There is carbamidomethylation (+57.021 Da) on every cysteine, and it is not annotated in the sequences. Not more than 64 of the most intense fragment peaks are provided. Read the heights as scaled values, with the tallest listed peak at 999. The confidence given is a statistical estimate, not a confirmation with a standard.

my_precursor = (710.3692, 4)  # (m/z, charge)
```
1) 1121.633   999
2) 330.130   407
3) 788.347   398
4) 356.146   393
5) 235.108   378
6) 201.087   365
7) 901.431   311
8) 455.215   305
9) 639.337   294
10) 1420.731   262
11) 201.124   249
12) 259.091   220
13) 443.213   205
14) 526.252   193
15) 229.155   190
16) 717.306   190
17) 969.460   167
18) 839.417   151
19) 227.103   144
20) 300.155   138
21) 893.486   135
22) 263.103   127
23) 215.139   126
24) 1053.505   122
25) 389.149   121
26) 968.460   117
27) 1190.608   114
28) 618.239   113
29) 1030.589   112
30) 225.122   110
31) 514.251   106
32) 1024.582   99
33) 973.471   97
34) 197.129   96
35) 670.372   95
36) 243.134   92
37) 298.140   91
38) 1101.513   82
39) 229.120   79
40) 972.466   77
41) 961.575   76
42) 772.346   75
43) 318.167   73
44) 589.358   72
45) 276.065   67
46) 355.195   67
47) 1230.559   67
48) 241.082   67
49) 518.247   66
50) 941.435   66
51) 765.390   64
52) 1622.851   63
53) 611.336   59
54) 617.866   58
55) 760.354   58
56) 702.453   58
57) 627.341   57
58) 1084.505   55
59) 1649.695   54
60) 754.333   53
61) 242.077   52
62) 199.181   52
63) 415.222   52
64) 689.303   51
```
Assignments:
229.16	y2 +PL
670.37	y6
1024.58	y9 +PTR
1121.63	y10 +P
617.87	y11(2+) +L
1622.85	y14 +DCI
242.08	b3-18
772.35	b9-18
ID: DGSASGTTLLEALDCILPPTRPTDKPL
Probability: 60%
Neutral mass: 2837.448 Da

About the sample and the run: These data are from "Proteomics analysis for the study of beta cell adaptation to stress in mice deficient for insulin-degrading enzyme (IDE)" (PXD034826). Material from Mus musculus was analysed. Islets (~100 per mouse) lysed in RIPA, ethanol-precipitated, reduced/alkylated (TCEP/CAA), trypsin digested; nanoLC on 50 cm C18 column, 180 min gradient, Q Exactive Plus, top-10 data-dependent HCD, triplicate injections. Proteolytic enzyme: trypsin. Where isotope peaks gave a fragment's charge, it was converted to its singly charged m/z.